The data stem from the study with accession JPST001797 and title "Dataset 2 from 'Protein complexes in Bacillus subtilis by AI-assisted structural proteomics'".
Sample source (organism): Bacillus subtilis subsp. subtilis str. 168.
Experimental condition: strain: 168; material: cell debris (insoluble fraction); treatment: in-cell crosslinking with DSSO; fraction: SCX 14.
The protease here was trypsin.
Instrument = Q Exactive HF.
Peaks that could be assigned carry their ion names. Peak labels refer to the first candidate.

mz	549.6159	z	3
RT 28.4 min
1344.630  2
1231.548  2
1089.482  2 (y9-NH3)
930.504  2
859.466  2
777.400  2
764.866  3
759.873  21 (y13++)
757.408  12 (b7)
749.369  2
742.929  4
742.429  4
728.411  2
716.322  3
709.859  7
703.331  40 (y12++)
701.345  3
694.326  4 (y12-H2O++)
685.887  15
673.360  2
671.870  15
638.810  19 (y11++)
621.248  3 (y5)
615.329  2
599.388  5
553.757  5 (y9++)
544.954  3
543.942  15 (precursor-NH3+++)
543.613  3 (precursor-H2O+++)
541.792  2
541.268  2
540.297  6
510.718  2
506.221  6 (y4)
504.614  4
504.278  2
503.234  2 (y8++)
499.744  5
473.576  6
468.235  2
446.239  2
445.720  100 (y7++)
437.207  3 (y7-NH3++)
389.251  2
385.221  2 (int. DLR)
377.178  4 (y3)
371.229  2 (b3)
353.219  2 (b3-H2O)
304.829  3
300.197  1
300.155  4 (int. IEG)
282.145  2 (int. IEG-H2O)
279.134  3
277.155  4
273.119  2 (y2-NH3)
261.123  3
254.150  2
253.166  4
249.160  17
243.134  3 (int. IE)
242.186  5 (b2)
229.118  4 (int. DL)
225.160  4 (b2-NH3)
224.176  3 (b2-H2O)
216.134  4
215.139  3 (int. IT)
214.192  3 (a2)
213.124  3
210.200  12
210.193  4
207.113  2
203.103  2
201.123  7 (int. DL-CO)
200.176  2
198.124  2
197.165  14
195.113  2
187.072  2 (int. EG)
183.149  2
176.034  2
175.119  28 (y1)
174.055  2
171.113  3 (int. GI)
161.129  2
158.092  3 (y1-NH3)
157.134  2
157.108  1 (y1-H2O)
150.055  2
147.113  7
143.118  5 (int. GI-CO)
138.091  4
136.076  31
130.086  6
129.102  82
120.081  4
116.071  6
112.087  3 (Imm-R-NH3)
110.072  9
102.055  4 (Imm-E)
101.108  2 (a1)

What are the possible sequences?
KIEGITDLRDESDR
Est. probability: 99%

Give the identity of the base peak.
The identity of the m/z 445.720 peak is y7++: the last 7 residues (LRDESDR), charge 2+.

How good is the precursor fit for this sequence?
Since the calculated m/z is 549.6163, the error works out to -0.8 ppm.

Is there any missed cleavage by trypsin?
After K1 and R9; 2 in total.